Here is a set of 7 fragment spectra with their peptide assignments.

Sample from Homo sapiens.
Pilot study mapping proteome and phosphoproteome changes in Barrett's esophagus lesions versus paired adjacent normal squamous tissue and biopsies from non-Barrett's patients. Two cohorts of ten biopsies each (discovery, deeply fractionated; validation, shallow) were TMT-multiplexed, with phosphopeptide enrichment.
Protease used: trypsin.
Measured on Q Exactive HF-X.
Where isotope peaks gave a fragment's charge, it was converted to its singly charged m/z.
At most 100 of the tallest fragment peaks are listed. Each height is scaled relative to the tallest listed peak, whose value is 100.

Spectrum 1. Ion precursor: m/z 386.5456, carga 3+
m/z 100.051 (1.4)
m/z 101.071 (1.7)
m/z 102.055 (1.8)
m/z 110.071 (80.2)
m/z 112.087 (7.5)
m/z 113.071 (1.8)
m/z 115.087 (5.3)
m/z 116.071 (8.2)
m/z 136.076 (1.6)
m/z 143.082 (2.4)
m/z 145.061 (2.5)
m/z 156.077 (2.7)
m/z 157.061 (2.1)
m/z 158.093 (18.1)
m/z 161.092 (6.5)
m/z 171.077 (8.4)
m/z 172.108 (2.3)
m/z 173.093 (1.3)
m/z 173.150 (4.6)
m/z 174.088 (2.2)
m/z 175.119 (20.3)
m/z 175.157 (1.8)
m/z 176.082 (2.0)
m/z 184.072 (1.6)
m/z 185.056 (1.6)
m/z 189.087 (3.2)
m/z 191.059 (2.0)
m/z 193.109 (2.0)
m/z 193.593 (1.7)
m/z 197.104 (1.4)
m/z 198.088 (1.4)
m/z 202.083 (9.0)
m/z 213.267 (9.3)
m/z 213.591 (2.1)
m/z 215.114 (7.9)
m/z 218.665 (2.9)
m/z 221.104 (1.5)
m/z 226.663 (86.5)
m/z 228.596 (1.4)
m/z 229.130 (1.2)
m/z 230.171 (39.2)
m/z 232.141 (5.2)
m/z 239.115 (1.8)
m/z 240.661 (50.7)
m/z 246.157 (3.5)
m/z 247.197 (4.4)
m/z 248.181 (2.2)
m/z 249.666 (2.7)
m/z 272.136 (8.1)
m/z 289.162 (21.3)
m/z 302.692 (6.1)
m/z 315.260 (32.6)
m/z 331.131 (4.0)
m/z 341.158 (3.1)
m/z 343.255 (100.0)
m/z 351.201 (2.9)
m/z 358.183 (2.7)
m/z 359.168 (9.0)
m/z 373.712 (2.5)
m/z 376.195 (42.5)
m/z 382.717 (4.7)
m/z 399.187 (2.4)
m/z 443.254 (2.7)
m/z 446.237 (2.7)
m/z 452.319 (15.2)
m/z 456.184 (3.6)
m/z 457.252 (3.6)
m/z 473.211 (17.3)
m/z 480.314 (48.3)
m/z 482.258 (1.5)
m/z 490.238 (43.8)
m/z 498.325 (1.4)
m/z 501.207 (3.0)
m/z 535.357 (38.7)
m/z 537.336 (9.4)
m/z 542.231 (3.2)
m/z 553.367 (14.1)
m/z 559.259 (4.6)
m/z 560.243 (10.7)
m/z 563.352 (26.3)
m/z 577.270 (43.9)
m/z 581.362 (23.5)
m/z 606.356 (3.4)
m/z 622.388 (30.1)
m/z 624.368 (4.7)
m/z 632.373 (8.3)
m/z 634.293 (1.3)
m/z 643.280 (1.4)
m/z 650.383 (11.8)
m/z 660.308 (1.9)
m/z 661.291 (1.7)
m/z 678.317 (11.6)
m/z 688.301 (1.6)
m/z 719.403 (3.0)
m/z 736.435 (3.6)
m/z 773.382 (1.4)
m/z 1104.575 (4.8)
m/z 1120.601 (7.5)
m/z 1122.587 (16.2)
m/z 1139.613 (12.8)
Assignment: (+229.16)-LHTSNSGGR, confident, 99%
Elemental formula: C44[13C]4H81N16[15N]O16; Bond coverage: 8 of 8; Residues whose order the peaks leave open: none
Fragment ions:
175.119  y1
232.141  y2
289.162  y3
376.195  y4
490.238  y5
577.270  y6
678.317  y7
343.255  b1
480.314  b2
240.661  b2++
581.362  b3
158.093  y1-NH3
215.114  y2-NH3
272.136  y3-NH3
358.183  y4-H2O
359.168  y4-NH3
473.211  y5-NH3
559.259  y6-H2O
560.243  y6-NH3
660.308  y7-H2O
661.291  y7-NH3
399.187  y8-H2O++
563.352  b3-H2O
650.383  b4-H2O
382.717  b5-H2O++
315.260  a1
452.319  a2
553.367  a3
145.061  int SG
161.092  int TS-CO
171.077  int TS-H2O
174.088  int SN-CO
184.072  int SN-H2O
189.087  int TS
202.083  int SN
221.104  int HT-H2O
239.115  int HT
110.071  imm H
112.087  imm R-NH3
230.171  cleaved tag

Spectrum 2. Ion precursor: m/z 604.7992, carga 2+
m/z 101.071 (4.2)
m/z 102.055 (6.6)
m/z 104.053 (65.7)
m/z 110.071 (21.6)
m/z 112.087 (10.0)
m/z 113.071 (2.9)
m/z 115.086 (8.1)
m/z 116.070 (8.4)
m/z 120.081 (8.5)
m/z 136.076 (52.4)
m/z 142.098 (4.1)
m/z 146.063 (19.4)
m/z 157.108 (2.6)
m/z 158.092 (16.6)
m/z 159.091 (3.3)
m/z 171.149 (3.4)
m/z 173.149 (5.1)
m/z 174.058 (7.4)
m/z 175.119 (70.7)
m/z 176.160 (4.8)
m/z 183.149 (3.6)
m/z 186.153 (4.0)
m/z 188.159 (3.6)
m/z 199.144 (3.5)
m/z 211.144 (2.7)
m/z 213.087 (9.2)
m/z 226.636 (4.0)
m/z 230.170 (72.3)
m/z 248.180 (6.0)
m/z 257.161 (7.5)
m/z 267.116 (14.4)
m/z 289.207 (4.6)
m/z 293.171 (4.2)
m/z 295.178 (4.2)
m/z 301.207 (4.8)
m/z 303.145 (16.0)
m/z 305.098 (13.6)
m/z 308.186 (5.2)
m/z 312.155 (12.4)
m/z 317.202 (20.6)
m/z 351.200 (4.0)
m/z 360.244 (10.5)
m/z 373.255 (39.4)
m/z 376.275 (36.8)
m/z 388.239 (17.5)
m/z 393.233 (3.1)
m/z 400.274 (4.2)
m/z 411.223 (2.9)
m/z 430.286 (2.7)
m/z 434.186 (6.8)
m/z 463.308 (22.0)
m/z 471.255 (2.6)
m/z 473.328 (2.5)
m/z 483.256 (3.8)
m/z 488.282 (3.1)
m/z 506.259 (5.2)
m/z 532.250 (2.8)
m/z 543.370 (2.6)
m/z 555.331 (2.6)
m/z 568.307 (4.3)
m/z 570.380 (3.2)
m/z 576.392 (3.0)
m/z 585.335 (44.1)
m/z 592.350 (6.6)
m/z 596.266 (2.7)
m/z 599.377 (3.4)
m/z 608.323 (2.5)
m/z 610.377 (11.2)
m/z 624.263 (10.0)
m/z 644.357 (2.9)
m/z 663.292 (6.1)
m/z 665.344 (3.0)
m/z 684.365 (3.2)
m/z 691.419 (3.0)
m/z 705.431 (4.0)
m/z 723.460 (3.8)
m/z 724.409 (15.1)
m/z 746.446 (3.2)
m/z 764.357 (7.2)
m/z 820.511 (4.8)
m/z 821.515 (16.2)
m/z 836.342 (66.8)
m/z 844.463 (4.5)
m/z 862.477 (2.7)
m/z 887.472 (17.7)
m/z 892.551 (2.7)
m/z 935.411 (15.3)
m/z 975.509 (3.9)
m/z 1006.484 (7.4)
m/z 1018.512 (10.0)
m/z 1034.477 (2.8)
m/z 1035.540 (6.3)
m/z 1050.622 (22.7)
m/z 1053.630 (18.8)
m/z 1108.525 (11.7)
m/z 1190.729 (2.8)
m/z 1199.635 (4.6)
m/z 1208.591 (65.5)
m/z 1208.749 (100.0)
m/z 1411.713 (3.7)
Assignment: (+42.01)-MMYRPDVVR, confident, 99%
Elemental formula: C52H85N15O14S2; Bond coverage: 7 of 8; Residues whose order the peaks leave open: Y3-R4
Fragment ions:
175.119  y1
373.255  y3
488.282  y4
585.335  y5
293.171  y5++
1035.540  y8
174.058  b1
305.098  b2
624.263  b4
836.342  b6
935.411  b7
1034.477  b8
157.108  y1-H2O
158.092  y1-NH3
257.161  y2-NH3
471.255  y4-NH3
568.307  y5-NH3
724.409  y6-NH3
887.472  y7-NH3
1018.512  y8-NH3
146.063  a1
596.266  a4
1006.484  a8
1208.591  precursor
312.155  int PDV
411.223  int PDVV
532.250  int YRPD
104.053  imm M
112.087  imm R-NH3
136.076  imm Y

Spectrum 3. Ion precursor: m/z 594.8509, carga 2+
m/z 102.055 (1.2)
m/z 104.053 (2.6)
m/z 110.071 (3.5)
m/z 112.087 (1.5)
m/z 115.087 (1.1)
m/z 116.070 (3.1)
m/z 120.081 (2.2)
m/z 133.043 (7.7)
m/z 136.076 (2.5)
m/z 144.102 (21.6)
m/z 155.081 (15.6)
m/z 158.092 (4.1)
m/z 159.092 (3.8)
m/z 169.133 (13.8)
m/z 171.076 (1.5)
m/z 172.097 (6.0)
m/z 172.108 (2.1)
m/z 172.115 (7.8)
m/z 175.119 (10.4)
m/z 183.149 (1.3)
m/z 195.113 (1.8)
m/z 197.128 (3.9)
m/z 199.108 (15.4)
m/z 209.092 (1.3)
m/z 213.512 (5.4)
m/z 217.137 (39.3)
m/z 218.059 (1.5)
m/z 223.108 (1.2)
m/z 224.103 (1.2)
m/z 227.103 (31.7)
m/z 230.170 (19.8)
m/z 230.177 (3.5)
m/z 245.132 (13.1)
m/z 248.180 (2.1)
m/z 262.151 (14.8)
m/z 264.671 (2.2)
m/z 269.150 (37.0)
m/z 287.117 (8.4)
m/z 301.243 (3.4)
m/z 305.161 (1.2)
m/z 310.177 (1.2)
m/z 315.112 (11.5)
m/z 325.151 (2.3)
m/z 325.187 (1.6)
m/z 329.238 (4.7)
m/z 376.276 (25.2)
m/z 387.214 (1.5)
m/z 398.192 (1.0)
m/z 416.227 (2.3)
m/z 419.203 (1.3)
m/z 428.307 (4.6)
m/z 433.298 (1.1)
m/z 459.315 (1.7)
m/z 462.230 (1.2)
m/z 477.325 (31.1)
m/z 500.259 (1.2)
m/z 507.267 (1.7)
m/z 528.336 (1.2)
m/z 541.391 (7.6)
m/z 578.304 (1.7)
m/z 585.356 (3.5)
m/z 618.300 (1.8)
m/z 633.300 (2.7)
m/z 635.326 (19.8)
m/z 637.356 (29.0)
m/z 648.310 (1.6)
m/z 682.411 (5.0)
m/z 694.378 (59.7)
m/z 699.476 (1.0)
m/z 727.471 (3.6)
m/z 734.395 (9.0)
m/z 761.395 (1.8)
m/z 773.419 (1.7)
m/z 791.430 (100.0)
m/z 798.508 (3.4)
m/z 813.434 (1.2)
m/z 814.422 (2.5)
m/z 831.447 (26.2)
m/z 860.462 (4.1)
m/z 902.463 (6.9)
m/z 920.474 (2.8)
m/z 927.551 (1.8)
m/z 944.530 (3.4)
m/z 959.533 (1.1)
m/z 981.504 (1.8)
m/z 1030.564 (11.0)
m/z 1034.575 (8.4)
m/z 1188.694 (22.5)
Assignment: (+229.16)-VVLWAESR, fairly confident, 90%
Elemental formula: C52[13C]4H90N13[15N]O14; Bond coverage: 7 of 7; Residues whose order the peaks leave open: none
Fragment ions:
175.119  y1
262.151  y2
462.230  y4
648.310  y5
761.395  y6
860.462  y7
329.238  b1
428.307  b2
541.391  b3
727.471  b4
798.508  b5
927.551  b6
158.092  y1-NH3
223.108  y4-NH3++
301.243  a1
699.476  a4
1188.694  precursor
102.055  imm E
112.087  imm R-NH3
159.092  imm W
230.170  cleaved tag

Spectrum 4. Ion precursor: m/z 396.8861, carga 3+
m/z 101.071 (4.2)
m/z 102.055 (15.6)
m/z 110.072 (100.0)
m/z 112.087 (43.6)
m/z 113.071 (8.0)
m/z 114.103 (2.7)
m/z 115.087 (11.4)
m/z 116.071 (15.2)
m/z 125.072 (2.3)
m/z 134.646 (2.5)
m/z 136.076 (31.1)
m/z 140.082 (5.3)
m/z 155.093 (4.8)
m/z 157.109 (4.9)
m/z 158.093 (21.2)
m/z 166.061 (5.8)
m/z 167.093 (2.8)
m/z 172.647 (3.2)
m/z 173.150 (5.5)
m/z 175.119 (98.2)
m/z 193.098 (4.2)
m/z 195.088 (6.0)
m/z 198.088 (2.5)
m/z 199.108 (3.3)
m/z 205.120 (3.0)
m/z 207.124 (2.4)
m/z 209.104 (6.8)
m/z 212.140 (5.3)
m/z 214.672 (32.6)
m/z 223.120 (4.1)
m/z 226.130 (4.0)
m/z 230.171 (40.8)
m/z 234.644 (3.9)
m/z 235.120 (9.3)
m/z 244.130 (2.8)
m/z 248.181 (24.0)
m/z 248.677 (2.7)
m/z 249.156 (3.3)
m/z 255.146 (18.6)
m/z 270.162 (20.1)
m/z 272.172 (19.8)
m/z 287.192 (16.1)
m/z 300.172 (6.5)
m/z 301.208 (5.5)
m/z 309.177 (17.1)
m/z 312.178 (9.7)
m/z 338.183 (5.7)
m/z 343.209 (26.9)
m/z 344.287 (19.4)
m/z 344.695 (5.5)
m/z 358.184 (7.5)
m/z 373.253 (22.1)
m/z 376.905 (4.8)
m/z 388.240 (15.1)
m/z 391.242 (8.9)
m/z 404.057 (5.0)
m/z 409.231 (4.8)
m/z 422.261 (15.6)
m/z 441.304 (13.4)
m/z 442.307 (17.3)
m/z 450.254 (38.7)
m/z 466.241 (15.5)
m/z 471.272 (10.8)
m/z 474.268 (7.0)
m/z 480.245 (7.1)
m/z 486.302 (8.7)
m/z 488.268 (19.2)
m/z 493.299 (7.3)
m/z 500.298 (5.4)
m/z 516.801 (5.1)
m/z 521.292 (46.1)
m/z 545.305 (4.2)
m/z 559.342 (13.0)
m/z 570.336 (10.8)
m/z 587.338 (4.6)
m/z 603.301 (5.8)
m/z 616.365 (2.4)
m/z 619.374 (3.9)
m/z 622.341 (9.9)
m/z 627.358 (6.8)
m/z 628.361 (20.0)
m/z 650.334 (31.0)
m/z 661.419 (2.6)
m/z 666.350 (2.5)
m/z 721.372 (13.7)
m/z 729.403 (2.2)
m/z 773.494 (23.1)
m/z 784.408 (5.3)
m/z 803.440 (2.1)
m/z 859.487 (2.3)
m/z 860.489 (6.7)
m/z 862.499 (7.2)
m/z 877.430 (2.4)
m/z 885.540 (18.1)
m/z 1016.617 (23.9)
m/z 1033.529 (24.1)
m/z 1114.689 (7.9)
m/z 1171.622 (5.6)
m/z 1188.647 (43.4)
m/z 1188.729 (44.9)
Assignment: (+229.16)-GYAEAHRR, fairly confident, 95%
Elemental formula: C48[13C]4H82N17[15N]O14; Bond coverage: 6 of 7; Residues whose order the peaks leave open: H6-R7
Fragment ions:
175.119  y1
234.644  y3++
270.162  y4++
287.192  b1
450.254  b2
521.292  b3
650.334  b4
721.372  b5
157.109  y1-H2O
158.093  y1-NH3
226.130  y3-NH3++
422.261  a2
493.299  a3
622.341  a4
1188.647  precursor
102.055  imm E
110.072  imm H
112.087  imm R-NH3
136.076  imm Y
230.171  cleaved tag

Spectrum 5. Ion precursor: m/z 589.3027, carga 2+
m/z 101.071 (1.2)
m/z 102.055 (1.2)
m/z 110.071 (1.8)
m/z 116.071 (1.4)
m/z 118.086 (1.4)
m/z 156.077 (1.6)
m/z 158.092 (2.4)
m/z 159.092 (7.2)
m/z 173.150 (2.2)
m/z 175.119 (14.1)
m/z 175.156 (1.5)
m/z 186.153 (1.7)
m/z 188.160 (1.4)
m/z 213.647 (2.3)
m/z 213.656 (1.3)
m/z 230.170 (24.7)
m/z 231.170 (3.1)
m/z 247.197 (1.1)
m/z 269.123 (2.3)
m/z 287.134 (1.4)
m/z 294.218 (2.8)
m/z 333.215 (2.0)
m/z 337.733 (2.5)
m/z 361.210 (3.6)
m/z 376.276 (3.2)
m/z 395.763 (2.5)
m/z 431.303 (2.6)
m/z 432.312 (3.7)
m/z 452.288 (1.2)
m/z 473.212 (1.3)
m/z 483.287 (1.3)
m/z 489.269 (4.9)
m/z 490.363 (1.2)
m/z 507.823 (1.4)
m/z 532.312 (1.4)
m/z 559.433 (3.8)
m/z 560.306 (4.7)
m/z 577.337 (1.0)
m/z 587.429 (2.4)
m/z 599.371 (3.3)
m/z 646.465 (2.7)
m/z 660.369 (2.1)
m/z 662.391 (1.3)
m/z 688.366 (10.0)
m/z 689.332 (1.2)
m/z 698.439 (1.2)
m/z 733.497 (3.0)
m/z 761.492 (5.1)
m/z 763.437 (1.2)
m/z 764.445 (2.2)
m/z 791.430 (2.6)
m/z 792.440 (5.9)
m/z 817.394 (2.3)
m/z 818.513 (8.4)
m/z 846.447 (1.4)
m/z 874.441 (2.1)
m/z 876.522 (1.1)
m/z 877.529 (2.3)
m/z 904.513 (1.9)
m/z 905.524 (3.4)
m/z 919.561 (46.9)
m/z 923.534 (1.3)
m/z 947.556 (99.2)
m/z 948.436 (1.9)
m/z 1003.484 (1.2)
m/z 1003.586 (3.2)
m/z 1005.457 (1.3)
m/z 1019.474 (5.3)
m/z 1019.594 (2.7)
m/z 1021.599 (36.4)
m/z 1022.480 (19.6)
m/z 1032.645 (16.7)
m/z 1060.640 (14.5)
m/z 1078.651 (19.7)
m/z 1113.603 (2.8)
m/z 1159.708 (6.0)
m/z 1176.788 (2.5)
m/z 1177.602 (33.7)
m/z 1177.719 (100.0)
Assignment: (+229.16)-MQAQWER, fairly confident, 90%
Elemental formula: C48[13C]4H81N14[15N]O14S; Bond coverage: 6 of 6; Residues whose order the peaks leave open: none
Fragment ions:
175.119  y1
689.332  y5
817.394  y6
361.210  b1
489.269  b2
560.306  b3
688.366  b4
874.441  b5
1003.484  b6
158.092  y1-NH3
287.134  y2-NH3
473.212  y3-NH3
333.215  a1
532.312  a3
660.369  a4
846.447  a5
1177.602  precursor
101.071  imm Q
102.055  imm E
159.092  imm W
230.170  cleaved tag

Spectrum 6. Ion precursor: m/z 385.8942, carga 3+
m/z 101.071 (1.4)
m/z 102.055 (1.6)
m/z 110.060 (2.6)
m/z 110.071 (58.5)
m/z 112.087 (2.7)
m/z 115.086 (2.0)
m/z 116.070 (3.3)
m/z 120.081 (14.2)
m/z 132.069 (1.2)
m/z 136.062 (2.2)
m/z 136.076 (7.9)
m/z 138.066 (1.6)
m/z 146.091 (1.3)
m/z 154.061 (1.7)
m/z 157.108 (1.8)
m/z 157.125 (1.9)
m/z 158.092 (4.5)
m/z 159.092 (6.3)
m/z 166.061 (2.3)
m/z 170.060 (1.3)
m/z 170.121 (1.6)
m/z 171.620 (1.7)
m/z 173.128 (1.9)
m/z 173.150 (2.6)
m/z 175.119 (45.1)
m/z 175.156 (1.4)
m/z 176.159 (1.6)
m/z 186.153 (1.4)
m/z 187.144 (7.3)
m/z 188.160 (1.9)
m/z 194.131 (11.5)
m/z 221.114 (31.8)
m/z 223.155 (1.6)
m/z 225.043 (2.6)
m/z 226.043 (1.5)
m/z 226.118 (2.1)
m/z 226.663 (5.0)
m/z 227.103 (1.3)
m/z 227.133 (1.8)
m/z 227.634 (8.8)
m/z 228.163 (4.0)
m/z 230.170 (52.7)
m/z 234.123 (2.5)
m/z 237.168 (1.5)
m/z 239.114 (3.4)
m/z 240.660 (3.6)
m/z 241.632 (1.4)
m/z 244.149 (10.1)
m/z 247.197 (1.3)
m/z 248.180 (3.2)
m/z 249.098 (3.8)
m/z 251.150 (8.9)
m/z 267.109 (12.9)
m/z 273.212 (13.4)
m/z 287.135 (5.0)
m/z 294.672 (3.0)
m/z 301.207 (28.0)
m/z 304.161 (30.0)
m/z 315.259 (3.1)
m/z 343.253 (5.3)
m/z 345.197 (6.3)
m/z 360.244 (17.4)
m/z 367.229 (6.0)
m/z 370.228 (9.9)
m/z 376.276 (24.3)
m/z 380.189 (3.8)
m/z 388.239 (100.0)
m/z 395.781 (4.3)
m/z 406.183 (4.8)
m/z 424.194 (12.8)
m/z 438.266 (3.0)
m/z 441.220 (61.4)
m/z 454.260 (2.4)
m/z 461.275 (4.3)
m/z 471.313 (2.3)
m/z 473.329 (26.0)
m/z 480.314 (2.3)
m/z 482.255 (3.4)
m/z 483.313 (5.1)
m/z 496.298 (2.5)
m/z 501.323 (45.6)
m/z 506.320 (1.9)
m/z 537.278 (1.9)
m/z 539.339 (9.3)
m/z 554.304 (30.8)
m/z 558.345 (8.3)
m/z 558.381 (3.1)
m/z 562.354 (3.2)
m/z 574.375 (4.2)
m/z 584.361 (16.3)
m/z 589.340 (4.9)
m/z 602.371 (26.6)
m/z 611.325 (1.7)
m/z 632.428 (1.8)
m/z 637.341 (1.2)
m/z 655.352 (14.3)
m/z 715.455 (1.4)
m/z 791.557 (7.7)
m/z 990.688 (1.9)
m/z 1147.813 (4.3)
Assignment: (+229.16)-ASITLHER, confident, 99%
Elemental formula: C47[13C]4H87N14[15N]O15; Bond coverage: 7 of 7; Residues whose order the peaks leave open: none
Fragment ions:
175.119  y1
304.161  y2
441.220  y3
221.114  y3++
554.304  y4
655.352  y5
301.207  b1
388.239  b2
501.323  b3
602.371  b4
715.455  b5
157.108  y1-H2O
158.092  y1-NH3
287.135  y2-NH3
424.194  y3-NH3
537.278  y4-NH3
637.341  y5-H2O
370.228  b2-H2O
483.313  b3-H2O
584.361  b4-H2O
273.212  a1
360.244  a2
473.329  a3
574.375  a4
223.155  int LH-CO
239.114  int HE-CO
249.098  int HE-H2O
251.150  int LH
267.109  int HE
102.055  imm E
110.071  imm H
112.087  imm R-NH3
230.170  cleaved tag

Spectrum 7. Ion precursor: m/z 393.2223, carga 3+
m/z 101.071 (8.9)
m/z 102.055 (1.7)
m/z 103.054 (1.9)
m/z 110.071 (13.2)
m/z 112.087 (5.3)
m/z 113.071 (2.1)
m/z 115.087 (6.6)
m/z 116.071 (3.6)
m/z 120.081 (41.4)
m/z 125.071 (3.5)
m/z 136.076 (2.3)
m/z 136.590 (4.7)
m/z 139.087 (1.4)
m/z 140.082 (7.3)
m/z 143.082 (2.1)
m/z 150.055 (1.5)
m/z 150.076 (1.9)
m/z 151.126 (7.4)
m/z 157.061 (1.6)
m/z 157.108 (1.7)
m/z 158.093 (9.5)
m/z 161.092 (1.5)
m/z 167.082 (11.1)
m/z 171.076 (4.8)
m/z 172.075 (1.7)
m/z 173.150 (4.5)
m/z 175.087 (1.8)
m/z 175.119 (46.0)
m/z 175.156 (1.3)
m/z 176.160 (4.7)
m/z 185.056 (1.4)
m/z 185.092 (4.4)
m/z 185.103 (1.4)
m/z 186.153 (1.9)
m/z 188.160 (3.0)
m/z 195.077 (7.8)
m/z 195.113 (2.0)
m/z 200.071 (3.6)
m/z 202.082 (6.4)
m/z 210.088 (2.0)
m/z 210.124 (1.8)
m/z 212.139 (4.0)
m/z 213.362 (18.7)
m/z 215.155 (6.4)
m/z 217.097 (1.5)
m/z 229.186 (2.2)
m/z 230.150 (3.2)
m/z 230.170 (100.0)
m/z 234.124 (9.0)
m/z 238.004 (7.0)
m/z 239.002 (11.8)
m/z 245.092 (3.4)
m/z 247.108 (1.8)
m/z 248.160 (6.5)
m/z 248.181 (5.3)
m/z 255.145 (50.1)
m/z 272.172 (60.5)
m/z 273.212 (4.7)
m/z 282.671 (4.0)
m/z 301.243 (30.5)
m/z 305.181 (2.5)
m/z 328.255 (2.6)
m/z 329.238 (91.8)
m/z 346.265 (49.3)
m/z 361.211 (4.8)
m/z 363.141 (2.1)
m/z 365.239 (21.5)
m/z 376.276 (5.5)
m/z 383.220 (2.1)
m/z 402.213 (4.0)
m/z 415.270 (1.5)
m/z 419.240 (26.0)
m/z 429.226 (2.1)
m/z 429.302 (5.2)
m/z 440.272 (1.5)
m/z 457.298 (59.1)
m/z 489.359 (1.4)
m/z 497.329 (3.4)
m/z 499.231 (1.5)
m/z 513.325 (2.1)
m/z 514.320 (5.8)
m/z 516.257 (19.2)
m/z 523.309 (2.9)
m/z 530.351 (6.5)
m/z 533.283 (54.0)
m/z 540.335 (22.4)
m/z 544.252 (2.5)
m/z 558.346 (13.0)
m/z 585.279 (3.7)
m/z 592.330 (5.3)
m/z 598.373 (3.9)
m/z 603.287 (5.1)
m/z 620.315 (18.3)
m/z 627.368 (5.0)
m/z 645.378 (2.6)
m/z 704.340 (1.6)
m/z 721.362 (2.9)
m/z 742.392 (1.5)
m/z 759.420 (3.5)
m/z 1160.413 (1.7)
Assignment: (+229.16)-VQTSNFPR, confident, 99%
Elemental formula: C49[13C]4H85N14[15N]O15; Bond coverage: 7 of 7; Residues whose order the peaks leave open: none
Fragment ions:
175.119  y1
272.172  y2
136.590  y2++
419.240  y3
210.124  y3++
533.283  y4
620.315  y5
721.362  y6
329.238  b1
457.298  b2
558.346  b3
645.378  b4
759.420  b5
157.108  y1-H2O
158.093  y1-NH3
255.145  y2-NH3
402.213  y3-NH3
516.257  y4-NH3
603.287  y5-NH3
704.340  y6-NH3
440.272  b2-NH3
540.335  b3-H2O
627.368  b4-H2O
742.392  b5-NH3
301.243  a1
429.302  a2
530.351  a3
202.082  int SN
101.071  imm Q
112.087  imm R-NH3
120.081  imm F
230.170  cleaved tag